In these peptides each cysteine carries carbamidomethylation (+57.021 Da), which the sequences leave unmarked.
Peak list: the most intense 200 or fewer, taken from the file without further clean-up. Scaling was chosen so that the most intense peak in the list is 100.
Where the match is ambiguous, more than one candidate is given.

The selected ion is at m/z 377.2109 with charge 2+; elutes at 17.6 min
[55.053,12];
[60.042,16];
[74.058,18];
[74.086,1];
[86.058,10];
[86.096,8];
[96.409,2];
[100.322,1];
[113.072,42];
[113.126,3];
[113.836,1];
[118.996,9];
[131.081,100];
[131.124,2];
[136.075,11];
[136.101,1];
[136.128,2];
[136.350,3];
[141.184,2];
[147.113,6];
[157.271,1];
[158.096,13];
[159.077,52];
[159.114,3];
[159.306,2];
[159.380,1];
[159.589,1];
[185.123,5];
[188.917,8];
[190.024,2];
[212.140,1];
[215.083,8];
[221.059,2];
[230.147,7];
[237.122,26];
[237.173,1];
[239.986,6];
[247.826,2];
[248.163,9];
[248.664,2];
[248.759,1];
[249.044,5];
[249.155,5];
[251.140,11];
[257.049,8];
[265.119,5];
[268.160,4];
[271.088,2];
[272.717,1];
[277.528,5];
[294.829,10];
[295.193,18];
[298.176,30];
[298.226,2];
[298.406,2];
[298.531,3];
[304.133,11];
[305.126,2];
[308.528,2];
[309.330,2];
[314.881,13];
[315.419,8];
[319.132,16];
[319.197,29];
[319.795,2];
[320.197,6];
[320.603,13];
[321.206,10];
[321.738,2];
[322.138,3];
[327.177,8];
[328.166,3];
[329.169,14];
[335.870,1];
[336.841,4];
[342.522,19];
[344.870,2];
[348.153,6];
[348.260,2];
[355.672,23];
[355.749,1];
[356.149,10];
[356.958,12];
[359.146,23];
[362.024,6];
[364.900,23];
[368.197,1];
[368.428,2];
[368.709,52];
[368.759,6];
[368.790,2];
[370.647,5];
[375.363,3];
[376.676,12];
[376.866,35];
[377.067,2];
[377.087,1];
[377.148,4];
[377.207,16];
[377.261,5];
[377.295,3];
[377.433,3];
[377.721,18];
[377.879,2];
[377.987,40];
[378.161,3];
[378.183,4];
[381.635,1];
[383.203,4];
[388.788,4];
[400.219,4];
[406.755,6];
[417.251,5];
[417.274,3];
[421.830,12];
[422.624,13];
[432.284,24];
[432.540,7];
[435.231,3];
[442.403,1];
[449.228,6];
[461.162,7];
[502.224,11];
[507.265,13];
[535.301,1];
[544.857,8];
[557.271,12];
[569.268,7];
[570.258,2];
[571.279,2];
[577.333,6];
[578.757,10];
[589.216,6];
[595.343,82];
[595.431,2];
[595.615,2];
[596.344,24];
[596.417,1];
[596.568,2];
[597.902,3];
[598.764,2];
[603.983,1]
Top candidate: GTYLATK
Probability: 0.90
PTMs: none
Chemical formula: C34H56N8O11
Calculated mass: 752.4069 Da
Mass error: +0.5 ppm
Backbone bonds with an ion: 5 of 6
Observed mass: 752.407 Da
Order not shown by the fragments: G1-T2
Fragment annotation: 131.08 (a_2), 595.34 (y_5), 159.08 (b_2), 298.18 (y_5^2+), 319.20 (y_3), 596.34 (y_5 isotope), 432.28 (y_4), 377.21 (parent^2+), 136.08 (immonium Y), 304.13 (b_3-18), 248.16 (y_2), 86.10 (immonium L/I), 230.15 (y_2-18), 577.33 (y_5-18), 147.11 (y_1), 322.14 (b_3), 435.23 (b_4)

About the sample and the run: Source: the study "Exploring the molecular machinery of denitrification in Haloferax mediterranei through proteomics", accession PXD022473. The specimen is from Haloferax mediterranei ATCC 33500. The sample: strain: R-4 (ATCC 33500); material: membrane fraction (detergent micelles); genotype: wild type; treatment: anaerobic with 50 mM nitrate (denitrifying); time: 6 days anaerobic incubation; medium: 20% salt water with 0.5% yeast extract; extract: Triton X-100 solubilised membrane proteins; method: reversed-phase peptide LC, positive ESI QTOF, Auto MS/MS. Digested with trypsin. MS/MS fragmentation: CID.